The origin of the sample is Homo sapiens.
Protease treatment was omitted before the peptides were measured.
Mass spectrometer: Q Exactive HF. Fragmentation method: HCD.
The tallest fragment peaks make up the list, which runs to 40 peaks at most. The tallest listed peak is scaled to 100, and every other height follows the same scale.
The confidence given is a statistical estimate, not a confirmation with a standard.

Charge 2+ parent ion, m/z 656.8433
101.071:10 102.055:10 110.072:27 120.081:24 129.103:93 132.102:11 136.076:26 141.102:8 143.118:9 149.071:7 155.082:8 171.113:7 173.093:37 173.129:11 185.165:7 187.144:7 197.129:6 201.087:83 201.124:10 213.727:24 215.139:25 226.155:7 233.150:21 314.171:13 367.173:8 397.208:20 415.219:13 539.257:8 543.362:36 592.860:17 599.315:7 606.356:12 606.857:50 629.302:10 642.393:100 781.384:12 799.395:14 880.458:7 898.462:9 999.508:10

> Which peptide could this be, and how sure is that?
AELTVEAGHTATL
Probability correct: 0.99

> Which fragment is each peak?
y1 (132.102); y2 (233.150); y6 (599.315); y8 (799.395); y9 (898.462); y10 (999.508); b2 (201.087); b3 (314.171); b4 (415.219); y2-H2O (215.139); y8-H2O (781.384); y9-H2O (880.458); b4-H2O (397.208); a2 (173.093); int. AGHT (367.173); immonium E (102.055); immonium H (110.072)

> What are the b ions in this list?
b2, b3 and b4.

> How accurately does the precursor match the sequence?
The deviation from the calculated m/z of 656.8408 is +3.8 ppm.

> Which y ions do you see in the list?
y1, y2, y6, y8, y9 and y10.